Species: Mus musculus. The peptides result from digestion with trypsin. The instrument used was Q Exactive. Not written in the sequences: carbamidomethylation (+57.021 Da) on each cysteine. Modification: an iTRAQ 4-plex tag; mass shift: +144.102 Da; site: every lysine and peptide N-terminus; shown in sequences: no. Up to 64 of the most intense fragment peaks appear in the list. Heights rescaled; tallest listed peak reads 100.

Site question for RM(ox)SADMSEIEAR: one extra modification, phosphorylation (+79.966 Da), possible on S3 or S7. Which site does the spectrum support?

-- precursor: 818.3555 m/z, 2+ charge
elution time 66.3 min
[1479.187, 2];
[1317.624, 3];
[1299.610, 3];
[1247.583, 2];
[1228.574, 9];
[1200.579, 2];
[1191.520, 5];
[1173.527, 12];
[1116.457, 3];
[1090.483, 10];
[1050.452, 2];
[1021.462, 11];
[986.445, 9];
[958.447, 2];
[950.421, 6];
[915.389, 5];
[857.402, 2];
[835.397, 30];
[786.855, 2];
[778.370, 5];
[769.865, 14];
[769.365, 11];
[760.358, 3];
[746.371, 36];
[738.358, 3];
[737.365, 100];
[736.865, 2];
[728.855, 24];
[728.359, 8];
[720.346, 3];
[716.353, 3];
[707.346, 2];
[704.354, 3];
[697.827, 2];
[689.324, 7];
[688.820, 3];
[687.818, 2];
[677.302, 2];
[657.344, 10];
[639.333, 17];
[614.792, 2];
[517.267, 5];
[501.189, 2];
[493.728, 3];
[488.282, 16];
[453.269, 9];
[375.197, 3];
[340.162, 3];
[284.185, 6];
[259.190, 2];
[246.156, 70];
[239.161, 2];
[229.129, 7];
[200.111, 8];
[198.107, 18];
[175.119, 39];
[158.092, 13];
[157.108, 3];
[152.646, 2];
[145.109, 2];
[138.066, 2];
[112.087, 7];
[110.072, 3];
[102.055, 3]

The modified residue is S3: RM(ox)S(ph)ADMSEIEAR. With the modification on S3 there is a fit to y7 at 835.397, y8 at 950.421 and y9 at 1021.462; with it on S7 there is not.

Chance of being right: 99%
Marked peaks:
y1	175.119
y2	246.156
y3	375.197
y4	488.282
y6	704.354
y7	835.397
y8	950.421
y9	1021.462
y1-H2O	157.108
y1-NH3	158.092
y2-NH3	229.129
y10-H3PO4	1090.483
b3-H3PO4	517.267
b7-H2O^2	501.189
b8-H3PO4	1050.452
parent-H3PO4^2	769.365
immonium E	102.055
immonium R-NH3	112.087
cleaved tag	145.109
parent-H3PO4^2 isotope	769.865